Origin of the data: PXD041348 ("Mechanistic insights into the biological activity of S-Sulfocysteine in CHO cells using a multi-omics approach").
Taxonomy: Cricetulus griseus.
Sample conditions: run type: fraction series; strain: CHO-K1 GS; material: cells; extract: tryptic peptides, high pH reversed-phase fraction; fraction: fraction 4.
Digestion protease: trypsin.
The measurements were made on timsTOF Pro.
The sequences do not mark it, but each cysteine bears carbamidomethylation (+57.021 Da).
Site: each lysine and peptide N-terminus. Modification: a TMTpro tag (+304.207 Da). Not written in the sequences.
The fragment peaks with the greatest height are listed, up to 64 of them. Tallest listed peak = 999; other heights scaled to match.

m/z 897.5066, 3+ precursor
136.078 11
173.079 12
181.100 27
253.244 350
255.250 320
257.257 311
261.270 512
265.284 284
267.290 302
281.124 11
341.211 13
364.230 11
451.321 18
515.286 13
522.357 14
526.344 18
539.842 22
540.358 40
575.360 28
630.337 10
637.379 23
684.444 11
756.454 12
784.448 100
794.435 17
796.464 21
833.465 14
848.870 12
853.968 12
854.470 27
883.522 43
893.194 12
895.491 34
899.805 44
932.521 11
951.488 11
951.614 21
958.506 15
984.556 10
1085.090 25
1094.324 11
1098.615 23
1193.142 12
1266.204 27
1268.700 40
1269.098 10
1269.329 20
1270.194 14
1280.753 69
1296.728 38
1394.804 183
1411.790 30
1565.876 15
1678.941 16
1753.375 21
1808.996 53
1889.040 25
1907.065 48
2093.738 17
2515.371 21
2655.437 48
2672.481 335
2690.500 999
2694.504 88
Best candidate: KNQVAMNPTNTVFDAK
Posterior probability: 90%
Modified residues: only the fixed ones; Chemical formula: C100[13C]21H199N25[15N]6O34S; Calculated mass: 2689.5043 Da; Precursor mass error: -2.4 ppm; Matched intensity: 35%
Fragment annotation: y1+ 451.321, y2+ 522.357, b4++ 539.842, b5++ 575.360, y3+ 637.379, y4+ 784.448, b10++ 853.968, y5+ 883.522, b11-H2O++ 895.491, a3+ 951.614, y6+ 984.556, b14++ 1085.090, y7+ 1098.615, b6+ 1280.753, y9+ 1296.728, b7+ 1394.804, b12-H2O+ 1889.040, b12+ 1907.065, p+ 2690.500